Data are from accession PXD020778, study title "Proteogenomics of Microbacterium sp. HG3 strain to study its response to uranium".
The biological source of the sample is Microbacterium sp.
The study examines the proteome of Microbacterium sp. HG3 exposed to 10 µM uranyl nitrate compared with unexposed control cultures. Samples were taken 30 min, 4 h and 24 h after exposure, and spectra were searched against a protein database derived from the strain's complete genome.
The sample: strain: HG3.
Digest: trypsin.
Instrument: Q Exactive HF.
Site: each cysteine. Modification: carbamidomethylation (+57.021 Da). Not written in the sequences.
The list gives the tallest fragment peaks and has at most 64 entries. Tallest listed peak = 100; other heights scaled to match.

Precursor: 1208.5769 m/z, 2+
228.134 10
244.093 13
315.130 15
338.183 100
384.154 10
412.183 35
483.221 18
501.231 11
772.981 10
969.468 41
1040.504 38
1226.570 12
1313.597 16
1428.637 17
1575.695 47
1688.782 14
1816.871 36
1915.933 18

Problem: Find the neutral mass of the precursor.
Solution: Take the m/z, subtract 1.00728, multiply what remains by 2, and you get 2415.139 Da.

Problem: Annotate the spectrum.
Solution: 338.183 y2+ +YR, 969.468 y9+, 1040.504 y10+ +A, 1226.570 y11+ +W, 1313.597 y12+ +S, 1428.637 y13+ +D, 1575.695 y14+ +F, 1688.782 y15+ +L, 1816.871 y16+ +Q, 1915.933 y17+ +V, 244.093 b3+ +DAG, 315.130 b4+ +A, 501.231 b6+ +SV, 384.154 b5-H2O+, 483.221 b6-H2O+, 228.134 internal VQ

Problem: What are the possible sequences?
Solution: {"DAGASVVQLFDSWAGSLSTADYR": 0.99}

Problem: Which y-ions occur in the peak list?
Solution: y2, y9, y10, y11, y12, y13, y14, y15, y16 and y17.

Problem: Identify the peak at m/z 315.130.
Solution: That peak, m/z 315.130, is b4+: the first 4 residues (DAGA), charge 1+.